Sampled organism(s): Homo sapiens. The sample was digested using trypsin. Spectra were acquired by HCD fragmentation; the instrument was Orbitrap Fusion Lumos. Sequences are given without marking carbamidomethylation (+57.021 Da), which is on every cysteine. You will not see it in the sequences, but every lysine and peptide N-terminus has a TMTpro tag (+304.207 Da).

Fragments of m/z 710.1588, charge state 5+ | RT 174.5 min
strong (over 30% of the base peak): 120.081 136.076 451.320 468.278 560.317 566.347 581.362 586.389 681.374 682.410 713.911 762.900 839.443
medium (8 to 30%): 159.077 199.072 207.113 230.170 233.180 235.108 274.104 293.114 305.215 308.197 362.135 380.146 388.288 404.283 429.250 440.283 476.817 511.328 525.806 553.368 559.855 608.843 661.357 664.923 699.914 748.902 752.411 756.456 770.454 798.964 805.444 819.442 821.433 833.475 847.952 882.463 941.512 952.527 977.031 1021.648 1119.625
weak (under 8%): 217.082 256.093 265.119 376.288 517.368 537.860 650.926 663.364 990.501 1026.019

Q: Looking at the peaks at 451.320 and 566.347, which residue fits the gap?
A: Here the gap is 115.027, a match for aspartate (D) with its residue mass of 115.027.

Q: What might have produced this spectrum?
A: VLS(+79.97)PLRS(+79.97)PPLIGSESAYESFLSADDK, 0.99

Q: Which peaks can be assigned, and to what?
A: 120.081 is F immonium, 136.076 is Y immonium, 159.077 is SA internal, 199.072 is SE-H2O internal, 207.113 is AY-CO internal, 217.082 is SE internal, 235.108 is AY internal, 256.093 is GSE-H2O internal, 265.119 is YE-CO internal, 274.104 is GSE internal, 293.114 is YE internal, 305.215 is tag ion, 308.197 is PPL internal, 362.135 is YES-H2O internal, 376.288 is a1, 380.146 is YES internal, 404.283 is b1, 451.320 is y1, 468.278 is PLIGS internal, 476.817 is b6-H3PO4++, 517.368 is b2, 525.806 is b6++, 560.317 is b7-H3PO4++, 566.347 is y2, 586.389 is b3-H3PO4, 608.843 is b8-H3PO4++, 663.364 is y3-H2O, 681.374 is y3, 713.911 is b10-H3PO4++, 752.411 is y4, 762.900 is b10++, 770.454 is b11-H3PO4++, 798.964 is b12-H3PO4++, 819.442 is b11++, 821.433 is y5-H2O, 839.443 is y5, 847.952 is b12++, 882.463 is b13-H2O++, 952.527 is y6, 990.501 is b15-H2O++, 1026.019 is b16-H2O++, 1119.625 is b7-H3PO4

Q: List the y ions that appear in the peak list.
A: y1, y2, y3, y4, y5 and y6.

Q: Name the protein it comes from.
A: Microtubule-associated protein 1B (MAP1B, P46821), residues 1394 to 1419.